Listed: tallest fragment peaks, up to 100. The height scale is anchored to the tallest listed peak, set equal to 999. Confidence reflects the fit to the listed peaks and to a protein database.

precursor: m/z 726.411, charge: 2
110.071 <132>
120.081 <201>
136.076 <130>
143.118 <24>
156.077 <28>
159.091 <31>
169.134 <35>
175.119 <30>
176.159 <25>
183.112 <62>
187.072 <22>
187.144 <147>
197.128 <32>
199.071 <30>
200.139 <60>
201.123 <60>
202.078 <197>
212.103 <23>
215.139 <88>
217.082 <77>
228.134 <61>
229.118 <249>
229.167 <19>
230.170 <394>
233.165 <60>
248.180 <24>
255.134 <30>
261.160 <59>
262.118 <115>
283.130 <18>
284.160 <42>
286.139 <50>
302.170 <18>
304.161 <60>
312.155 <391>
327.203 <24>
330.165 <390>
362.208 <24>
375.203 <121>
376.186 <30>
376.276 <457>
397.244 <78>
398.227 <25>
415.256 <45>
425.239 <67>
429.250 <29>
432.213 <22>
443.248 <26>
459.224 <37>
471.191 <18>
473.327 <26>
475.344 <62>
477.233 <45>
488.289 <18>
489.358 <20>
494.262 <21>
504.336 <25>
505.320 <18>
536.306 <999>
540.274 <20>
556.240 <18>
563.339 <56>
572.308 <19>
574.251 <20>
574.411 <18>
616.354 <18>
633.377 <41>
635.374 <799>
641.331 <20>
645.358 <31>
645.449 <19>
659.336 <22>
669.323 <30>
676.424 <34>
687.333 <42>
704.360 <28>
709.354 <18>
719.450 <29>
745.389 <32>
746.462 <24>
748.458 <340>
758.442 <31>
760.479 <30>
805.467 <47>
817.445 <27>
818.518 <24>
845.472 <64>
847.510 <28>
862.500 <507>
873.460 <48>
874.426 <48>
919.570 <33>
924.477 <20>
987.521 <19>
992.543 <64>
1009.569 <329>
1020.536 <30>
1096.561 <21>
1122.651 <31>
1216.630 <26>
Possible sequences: {"LDTLFNLVC(+57.02)K(+229.16)": "99%"}
Mods: carbamidomethylation on C9 and a TMT 6/10/11-plex tag on K10
Chemical formula: C63[13C]4H111N14[15N]O18S
Calculated monoisotopic mass: 1450.8057 Da
Intensity explained: 74%
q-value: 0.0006
Neutral mass: 1450.807 Da
Labelled peaks: 536.306 y2, 635.374 y3, 862.500 y5, 376.276 y1, 230.170 tag ion, 312.155 b3-H2O, 330.165 b3, 748.458 y4, 1009.569 y6, 229.118 b2, 120.081 imm F, 187.144 internal-TL-CO, 375.203 internal-LFN, 262.118 internal-FN, 215.139 internal-TL, 217.082 internal-DT, 425.239 b4-H2O, 992.543 y6-NH3, 845.472 y5-NH3, 228.134 internal-NL, 200.139 internal-NL-CO, 233.165 internal-LF-CO, 201.123 a2, 261.160 internal-LF, 477.233 internal-DTLF, 415.256 a4, 687.333 b6-NH3, 197.128 internal-TL-H2O, 1122.651 y7, 199.071 internal-DT-H2O, 704.360 b6, 817.445 b7, 443.248 b4, 362.208 internal-TLF, 327.203 internal-NLV, 572.308 b5-H2O, 488.289 internal-LFNL, 302.170 a3

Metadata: The sample is from Chryseobacterium sp. P567. Sample details: strain: WX1; material: cells; time: 24 h; medium: doxycycline degradation medium. The proteins underwent trypsin digestion. MS2 spectra: HCD, acquired on Orbitrap Exploris 480.